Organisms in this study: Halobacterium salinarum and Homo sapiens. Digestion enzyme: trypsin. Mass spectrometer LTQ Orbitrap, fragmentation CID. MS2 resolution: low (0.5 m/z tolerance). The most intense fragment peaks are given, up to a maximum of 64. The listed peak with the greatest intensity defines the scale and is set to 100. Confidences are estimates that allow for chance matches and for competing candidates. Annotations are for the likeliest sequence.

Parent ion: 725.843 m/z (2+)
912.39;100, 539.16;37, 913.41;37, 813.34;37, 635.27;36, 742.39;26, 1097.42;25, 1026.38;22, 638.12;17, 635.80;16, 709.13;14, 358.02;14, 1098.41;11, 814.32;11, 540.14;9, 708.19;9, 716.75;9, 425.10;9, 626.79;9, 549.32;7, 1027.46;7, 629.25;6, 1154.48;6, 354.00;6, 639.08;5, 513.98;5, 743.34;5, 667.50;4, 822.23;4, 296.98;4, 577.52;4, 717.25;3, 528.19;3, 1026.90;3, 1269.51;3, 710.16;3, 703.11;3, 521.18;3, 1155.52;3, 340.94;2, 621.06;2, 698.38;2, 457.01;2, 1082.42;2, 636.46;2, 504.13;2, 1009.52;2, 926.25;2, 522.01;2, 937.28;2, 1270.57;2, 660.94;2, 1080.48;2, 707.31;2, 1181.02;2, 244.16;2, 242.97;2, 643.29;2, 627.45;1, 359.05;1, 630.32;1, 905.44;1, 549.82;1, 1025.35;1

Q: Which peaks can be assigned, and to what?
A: y2+ +DY at 296.98; y3+ +G at 354.00; y4+ +A at 425.10; y5+ +N at 539.16; y6+ +V at 638.12; y7+ +A at 709.13; y8+ +L at 822.23; b5+ at 629.25; b6+ +L at 742.39; b7+ +A at 813.34; b8+ +V at 912.39; b9+ +N at 1026.38; b10+ +A at 1097.42; b10++ at 549.32; b11+ +G at 1154.48; b12+ +D at 1269.51; b12++ at 635.27; y5-H2O+ at 521.18; b10-NH3+ at 1080.48; prec-H2O++ at 716.75; y5+ iso1 at 540.14; b5+ iso1 at 630.32; y6+ iso1 at 639.08; y7+ iso1 at 710.16; b6+ iso1 at 743.34; b7+ iso1 at 814.32; b8+ iso1 at 913.41; b10+ iso1 at 1098.41; b11+ iso1 at 1155.52; b12+ iso1 at 1270.57

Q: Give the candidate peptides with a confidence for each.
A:
- IRDEDLAVNAGDY (prob. 0.99)